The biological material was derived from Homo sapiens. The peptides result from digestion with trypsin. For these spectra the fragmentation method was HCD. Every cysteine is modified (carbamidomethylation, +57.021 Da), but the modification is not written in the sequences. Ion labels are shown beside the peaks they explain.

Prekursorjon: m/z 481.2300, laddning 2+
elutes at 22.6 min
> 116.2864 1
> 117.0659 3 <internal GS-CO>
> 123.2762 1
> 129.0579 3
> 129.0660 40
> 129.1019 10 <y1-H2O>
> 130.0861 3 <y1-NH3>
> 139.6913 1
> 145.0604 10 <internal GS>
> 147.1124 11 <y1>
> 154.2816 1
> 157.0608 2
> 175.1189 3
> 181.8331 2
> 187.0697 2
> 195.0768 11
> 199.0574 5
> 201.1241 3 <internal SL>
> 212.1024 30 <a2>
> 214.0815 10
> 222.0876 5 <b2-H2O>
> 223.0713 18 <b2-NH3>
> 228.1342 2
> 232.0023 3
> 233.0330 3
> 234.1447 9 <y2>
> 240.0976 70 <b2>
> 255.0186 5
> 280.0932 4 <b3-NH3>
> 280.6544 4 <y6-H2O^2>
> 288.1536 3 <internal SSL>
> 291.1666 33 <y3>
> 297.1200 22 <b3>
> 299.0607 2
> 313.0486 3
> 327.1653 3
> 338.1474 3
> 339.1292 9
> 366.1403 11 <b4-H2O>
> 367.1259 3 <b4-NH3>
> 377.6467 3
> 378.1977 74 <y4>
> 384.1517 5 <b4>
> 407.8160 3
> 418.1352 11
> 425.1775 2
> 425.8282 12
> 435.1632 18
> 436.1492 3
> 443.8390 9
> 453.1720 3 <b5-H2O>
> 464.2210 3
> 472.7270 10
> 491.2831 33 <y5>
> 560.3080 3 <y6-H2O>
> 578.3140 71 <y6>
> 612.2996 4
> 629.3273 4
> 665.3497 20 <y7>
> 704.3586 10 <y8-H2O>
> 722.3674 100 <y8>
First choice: [-17.0265]-QQGSSLSGSK (high, 99%)
Elemental formula: C38H64N12O17 | Calculated mass: 960.4512 Da | Matched intensity: 74% | Source protein: ARF GTPase-activating protein GIT2 (GIT2, Q14161) | Protein positions: 357-366 | Neutral mass: 960.445 Da | Residues the ladder does not order: Q1-Q2